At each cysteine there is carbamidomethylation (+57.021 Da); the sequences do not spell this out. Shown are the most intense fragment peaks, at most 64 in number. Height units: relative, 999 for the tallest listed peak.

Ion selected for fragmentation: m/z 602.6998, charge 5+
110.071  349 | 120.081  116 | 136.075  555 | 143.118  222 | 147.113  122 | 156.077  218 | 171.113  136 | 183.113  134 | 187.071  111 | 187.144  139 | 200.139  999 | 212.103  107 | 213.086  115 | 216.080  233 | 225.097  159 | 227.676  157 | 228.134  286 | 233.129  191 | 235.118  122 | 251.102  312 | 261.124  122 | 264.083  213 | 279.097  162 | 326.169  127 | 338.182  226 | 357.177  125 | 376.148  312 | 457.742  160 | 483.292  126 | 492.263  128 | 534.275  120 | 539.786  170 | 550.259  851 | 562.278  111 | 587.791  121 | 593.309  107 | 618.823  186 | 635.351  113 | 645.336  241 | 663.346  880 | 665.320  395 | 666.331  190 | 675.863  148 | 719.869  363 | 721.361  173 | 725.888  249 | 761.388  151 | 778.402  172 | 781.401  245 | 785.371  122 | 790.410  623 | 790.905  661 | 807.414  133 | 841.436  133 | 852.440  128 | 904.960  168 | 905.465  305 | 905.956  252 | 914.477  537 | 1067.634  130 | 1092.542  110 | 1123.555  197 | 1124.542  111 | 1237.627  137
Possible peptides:
#1 HSLPDLPYDYGALEPHINAQIMQLHH, 90%
Modified residues: none; Chemical formula: C136H201N37O39S; Bond coverage: 10 of 25; From protein: Superoxide dismutase [Mn], mitochondrial (SOD2, P04179); Location: 26-51; Organism: Homo sapiens; Measured neutral mass: 3008.463 Da; Order not shown by the fragments: H1-S2, P4-D5, P7-Y10, G11-E14, P15-Q20, Q23-H25
Peak labels: 156.077 is y1; 534.275 is y4; 665.320 is y5; 778.402 is y6; 719.869 is y12++; 904.960 is y16++; 225.097 is b2; 338.182 is b3; 550.259 is b5; 663.346 is b6; 645.336 is b6-H2O; 635.351 is a6; 326.169 is internal-LPD; 376.148 is internal-PYD; 110.071 is imm H; 136.075 is imm Y; 905.465 is y16++ 13C

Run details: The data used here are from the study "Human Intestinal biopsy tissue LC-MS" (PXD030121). The sample was prepared from Homo sapiens. Conditions of this sample: material: colon biopsy tissue; clinical group: severe ulcerative colitis; treatment: none (no infliximab history). The protein sample was treated with trypsin for digestion. Acquisition details: instrument Orbitrap Exploris 480, fragmentation HCD.